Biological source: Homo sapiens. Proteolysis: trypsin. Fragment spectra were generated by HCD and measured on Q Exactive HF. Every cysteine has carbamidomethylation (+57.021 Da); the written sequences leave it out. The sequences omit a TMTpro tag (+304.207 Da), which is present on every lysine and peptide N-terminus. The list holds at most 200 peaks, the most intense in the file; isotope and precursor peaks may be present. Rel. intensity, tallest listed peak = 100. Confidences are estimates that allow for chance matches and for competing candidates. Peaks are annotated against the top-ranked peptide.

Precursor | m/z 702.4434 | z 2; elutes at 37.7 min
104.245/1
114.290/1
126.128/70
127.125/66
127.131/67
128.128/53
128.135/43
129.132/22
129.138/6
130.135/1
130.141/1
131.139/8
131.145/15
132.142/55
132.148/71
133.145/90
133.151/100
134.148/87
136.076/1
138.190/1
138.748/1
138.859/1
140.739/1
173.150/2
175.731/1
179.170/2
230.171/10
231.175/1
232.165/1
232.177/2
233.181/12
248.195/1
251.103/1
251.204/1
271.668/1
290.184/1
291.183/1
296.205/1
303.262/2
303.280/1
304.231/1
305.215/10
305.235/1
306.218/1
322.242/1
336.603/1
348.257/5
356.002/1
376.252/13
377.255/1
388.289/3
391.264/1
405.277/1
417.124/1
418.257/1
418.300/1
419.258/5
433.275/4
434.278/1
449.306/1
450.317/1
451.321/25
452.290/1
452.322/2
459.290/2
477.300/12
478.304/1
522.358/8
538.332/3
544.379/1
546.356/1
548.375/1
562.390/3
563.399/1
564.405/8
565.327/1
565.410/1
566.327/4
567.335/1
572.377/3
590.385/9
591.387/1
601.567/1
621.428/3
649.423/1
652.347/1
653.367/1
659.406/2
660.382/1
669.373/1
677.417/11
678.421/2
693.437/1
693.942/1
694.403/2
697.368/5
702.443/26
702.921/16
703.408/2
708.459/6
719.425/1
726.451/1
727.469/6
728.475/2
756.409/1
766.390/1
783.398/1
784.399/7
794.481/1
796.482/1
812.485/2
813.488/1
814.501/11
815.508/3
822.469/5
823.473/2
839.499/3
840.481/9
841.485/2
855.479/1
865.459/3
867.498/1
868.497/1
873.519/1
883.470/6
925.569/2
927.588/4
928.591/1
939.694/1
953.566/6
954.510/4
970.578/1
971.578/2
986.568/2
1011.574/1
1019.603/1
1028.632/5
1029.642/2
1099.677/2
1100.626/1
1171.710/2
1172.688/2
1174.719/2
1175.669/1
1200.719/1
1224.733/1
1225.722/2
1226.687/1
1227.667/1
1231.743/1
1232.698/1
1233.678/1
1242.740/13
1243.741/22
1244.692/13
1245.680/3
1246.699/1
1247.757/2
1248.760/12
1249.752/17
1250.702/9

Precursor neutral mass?
In daltons, 1402.872, from (m/z − 1.00728) × 2.

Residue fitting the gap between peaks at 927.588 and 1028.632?
The spacing of 101.044 matches threonine (T), whose residue mass is 101.048.

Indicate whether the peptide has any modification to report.
No.

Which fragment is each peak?
tag reporter: 126.128
tag reporter: 127.125
tag reporter: 127.131
tag reporter: 128.128
tag reporter: 128.135
tag reporter: 129.132
tag reporter: 129.138
tag reporter: 130.135
tag reporter: 130.141
tag reporter: 131.139
tag reporter: 131.145
tag reporter: 132.142
tag reporter: 132.148
tag reporter: 133.145
tag reporter: 133.151
tag reporter: 134.148
imm Y: 136.076
tag ion: 305.215
tag ion+i: 306.218
a1: 348.257
b1: 376.252
b1+i: 377.255
a2: 449.306
y1: 451.321
y1+i: 452.322
b2-H2O: 459.290
b2: 477.300
b2+i: 478.304
a3: 562.390
y2: 564.405
y2+i: 565.410
b3-H2O: 572.377
b3: 590.385
b3+i: 591.387
a4: 649.423
b4-H2O: 659.406
b4: 677.417
b4+i: 678.421
parent-H2O^2: 693.437
parent-H2O^2+i: 693.942
parent^2: 702.443
y3: 727.469
y3+i: 728.475
a5: 812.485
a5+i: 813.488
y4: 814.501
y4+i: 815.508
b5-H2O: 822.469
b5-H2O+i: 823.473
b5: 840.481
b5+i: 841.485
a6: 925.569
y5: 927.588
y5+i: 928.591
b6: 953.566
y6: 1028.632
y6+i: 1029.642

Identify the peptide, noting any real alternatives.
#1 ATISYLK	0.98

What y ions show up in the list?
y1, y2, y3, y4, y5 and y6.